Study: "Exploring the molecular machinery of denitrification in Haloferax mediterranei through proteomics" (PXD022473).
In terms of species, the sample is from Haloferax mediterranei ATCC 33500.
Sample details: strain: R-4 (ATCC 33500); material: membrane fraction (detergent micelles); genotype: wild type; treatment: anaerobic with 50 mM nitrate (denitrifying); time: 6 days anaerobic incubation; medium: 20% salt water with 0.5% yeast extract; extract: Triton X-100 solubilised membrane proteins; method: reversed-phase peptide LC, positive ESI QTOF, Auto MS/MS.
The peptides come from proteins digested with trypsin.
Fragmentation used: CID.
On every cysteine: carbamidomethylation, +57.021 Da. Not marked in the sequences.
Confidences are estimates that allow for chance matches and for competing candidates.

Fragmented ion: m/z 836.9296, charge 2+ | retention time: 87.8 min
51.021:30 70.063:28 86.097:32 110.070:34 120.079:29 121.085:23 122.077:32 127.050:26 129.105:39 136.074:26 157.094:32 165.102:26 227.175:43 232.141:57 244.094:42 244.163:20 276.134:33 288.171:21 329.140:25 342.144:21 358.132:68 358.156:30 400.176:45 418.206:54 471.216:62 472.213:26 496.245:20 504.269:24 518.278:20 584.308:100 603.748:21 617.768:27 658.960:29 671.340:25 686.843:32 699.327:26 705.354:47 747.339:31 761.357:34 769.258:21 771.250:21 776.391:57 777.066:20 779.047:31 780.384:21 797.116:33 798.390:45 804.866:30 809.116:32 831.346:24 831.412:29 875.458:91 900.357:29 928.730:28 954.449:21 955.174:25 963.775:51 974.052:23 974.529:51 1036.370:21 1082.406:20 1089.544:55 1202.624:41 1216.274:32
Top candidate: GVQDALDVVASTVADGR (confidence 99%)
Modified residues: none | Calculated mass: 1671.8428 Da | Share of listed intensity explained: 41% | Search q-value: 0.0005 | Order not shown by the fragments: G1-V2, Q3-D4, S11-V13, A14-D15, G16-R17
Fragment annotation:
584.308	b6
875.458	y9
471.216	b5
776.391	y8
232.141	y2
1089.544	y11
418.206	y4
974.529	y10
705.354	y7
798.390	b8
400.176	b4
244.094	int ADG
1202.624	y12
129.105	a2
157.094	b2
86.097	immonium L/I
699.327	b7
780.384	b8-H2O